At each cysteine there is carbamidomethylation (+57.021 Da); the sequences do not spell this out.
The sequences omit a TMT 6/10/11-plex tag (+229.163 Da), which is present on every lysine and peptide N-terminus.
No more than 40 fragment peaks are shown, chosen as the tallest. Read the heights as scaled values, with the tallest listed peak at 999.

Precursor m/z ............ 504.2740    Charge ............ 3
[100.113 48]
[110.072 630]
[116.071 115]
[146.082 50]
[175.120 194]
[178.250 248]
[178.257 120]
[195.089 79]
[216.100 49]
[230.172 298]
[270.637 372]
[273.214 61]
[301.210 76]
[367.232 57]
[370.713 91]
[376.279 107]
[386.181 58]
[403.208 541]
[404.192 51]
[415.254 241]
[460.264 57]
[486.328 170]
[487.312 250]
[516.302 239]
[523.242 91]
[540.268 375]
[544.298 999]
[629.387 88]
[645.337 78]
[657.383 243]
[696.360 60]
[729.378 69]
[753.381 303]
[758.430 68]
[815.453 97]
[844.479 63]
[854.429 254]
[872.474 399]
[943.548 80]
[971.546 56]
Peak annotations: 175.120: y1+ +R; 403.208: y4+ +GGN; 540.268: y5+ +H; 270.637: y5++; 696.360: y7+ +GV; 753.381: y8+ +G; 854.429: y9+ +T; 301.210: b1+ +A; 415.254: b3+ +GG; 544.298: b4+ +E; 657.383: b5+ +I; 758.430: b6+ +T; 815.453: b7+ +G; 872.474: b8+ +G; 971.546: b9+ +V; 386.181: y4-NH3+; 523.242: y5-NH3+; 273.214: a1+; 516.302: a4+; 629.387: a5+; 844.479: a8+; 943.548: a9+; 195.089: int. HG; 216.100: int. TGG; 110.072: H immonium; 230.172: intact tag
Peptide call: AGGEITGGVHGGNR
Reliability: near certain
Other candidates: none
Mods: only the fixed ones | Intensity explained: 80% | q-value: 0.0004 | Precursor neutral mass: 1509.800 Da | Stretches of unproven order: G11-N13

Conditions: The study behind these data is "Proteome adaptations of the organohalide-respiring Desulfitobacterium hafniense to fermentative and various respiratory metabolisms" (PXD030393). The sample was taken from Desulfitobacterium hafniense DCB-2. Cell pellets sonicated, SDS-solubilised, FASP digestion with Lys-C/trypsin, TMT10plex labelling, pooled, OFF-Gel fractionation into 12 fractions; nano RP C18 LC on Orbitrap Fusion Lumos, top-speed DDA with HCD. Experimental condition: strain: DCB-2; material: cells; extract: OFF-Gel peptide fraction; fraction: 09. Digested with trypsin. Instrument used: Orbitrap Fusion Lumos. Fragmentation used: HCD.